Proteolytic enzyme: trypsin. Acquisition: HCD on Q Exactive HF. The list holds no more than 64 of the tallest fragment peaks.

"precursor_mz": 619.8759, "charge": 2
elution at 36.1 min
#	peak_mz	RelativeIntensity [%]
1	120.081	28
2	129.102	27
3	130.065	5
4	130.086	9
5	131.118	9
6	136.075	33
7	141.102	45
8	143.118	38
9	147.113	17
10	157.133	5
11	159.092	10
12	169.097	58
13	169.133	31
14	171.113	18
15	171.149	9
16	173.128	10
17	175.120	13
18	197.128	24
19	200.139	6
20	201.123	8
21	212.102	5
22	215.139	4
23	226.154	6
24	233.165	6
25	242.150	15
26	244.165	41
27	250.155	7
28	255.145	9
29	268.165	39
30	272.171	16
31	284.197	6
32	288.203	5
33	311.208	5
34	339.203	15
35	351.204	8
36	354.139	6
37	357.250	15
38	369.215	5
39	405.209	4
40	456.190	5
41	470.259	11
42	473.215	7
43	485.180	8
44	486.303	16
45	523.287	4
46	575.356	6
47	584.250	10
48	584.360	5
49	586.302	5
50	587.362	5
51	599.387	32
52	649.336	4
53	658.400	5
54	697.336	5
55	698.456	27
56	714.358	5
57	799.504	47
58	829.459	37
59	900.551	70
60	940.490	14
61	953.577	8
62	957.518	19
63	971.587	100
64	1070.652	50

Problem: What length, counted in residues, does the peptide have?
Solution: It has 12 residues.

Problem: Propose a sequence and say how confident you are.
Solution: APVATTVITIPR 99%

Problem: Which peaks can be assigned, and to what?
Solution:
141.102	a2
143.118	int VA-CO
169.097	b2
169.133	int PV-CO
171.113	int VA
173.128	int TV-CO
175.120	y1
197.128	int PV
201.123	int TV
215.139	int IT
250.155	b3-H2O
255.145	y2-NH3
268.165	b3
272.171	y2
311.208	a4
339.203	b4
369.215	int PVAT
470.259	int PVATT
486.303	y4
523.287	b6-H2O
575.356	y11-H2O^2+
584.360	y11^2+
599.387	y5
698.456	y6
799.504	y7
900.551	y8
953.577	y9-H2O
971.587	y9
1070.652	y10

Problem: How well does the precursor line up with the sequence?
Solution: Theory gives m/z 619.8770; the error is then -1.8 ppm.

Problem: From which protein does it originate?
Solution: Interferon induced transmembrane protein 3 (A0A4X1VYQ1), residues 38 to 49; it is shared, with other genes numbering 8.

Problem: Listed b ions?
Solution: b2, b3 and b4.

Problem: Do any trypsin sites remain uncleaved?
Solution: None present.